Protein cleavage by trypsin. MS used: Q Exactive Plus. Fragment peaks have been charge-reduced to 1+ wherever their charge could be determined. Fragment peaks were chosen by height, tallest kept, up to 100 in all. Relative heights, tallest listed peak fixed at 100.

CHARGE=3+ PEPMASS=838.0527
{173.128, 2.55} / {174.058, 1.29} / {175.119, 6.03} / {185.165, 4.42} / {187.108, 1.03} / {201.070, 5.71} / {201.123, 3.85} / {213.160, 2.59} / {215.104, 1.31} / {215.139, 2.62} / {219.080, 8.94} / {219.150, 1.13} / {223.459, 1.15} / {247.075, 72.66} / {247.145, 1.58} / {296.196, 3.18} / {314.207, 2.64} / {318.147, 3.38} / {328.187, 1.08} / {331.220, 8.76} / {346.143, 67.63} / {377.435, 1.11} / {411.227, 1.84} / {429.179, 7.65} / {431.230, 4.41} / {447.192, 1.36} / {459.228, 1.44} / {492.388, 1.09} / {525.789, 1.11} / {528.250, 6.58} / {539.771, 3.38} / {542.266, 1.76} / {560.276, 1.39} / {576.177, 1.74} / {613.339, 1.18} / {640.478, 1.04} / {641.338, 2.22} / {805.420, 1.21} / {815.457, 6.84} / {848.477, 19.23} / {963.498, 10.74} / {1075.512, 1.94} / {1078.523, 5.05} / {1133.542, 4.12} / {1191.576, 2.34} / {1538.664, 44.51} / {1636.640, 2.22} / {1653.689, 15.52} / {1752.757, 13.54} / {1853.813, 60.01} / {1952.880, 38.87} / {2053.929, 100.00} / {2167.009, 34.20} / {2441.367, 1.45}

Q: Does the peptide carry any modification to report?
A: Yes, the peptide bears carbamidomethylation on C10.

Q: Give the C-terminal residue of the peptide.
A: Arginine (R).

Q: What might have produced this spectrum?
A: MDVITVTVDC(cam)GQDDDFAGIERR
How sure: 99%

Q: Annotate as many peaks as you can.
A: 173.128 [int. TV-CO]; 175.119 [y1]; 185.165 [int. VI-CO]; 187.108 [int. DV-CO]; 201.123 [int. TV]; 213.160 [int. VI]; 215.104 [int. DV]; 215.139 [int. IT]; 219.080 [a2]; 247.075 [b2]; 296.196 [int. VIT-H2O]; 314.207 [int. VIT]; 318.147 [a3]; 328.187 [int. DVI]; 331.220 [y2]; 346.143 [b3]; 431.230 [a4]; 459.228 [b4]; 539.771 [y9(2+)]; 542.266 [b5-H2O]; 560.276 [b5]; 613.339 [y5-NH3]; 641.338 [b6-H2O]; 848.477 [y7]; 963.498 [y8]; 1078.523 [y9]; 1133.542 [y20(2+)]; 1538.664 [y13]; 1653.689 [y14]; 1752.757 [y15]; 1853.813 [y16]; 1952.880 [y17]; 2053.929 [y18]; 2167.009 [y19]

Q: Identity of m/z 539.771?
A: Ion y9(2+) is the peak at m/z 539.771: the last 9 residues (DDFAGIERR), charge 2+.